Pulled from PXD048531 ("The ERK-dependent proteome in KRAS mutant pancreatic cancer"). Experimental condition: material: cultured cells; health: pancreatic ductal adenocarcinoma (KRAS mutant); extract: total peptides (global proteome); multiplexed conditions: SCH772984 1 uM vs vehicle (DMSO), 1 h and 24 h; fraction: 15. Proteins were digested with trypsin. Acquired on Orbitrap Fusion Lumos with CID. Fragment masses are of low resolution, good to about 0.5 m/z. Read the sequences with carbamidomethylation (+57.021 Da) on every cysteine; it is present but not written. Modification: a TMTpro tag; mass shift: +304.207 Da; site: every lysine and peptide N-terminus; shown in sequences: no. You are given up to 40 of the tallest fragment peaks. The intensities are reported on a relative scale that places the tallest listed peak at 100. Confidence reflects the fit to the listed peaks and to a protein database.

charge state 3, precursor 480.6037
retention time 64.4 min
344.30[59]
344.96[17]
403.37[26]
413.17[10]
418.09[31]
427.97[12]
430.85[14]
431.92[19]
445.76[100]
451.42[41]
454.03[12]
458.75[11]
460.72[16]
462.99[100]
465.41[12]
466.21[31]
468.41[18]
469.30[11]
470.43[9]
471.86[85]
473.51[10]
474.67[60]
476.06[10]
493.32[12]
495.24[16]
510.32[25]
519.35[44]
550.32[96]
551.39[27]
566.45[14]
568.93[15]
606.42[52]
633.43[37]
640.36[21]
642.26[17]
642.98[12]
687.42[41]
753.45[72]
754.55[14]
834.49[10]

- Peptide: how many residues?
  It contains 9 residues.

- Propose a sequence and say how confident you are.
  STLFHFVER
Chance of being right: 99%

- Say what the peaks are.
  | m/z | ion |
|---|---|
| 344.30 | y5++ |
| 403.37 | y3 |
| 418.09 | y6++ |
| 445.76 | b5++ |
| 465.41 | a2 or y7-H2O++ |
| 493.32 | b2 |
| 510.32 | b6-H2O++ |
| 519.35 | b6++ |
| 550.32 | y4 |
| 551.39 | y4 iso1 |
| 568.93 | b7++ |
| 606.42 | b3 |
| 633.43 | b8++ |
| 687.42 | y5 |
| 753.45 | b4 |
| 754.55 | b4 iso1 |
| 834.49 | y6 |

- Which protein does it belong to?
  Junctional cadherin 5-associated protein (JCAD, Q9P266), residues 1214 to 1222.

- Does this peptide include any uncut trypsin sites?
  None present.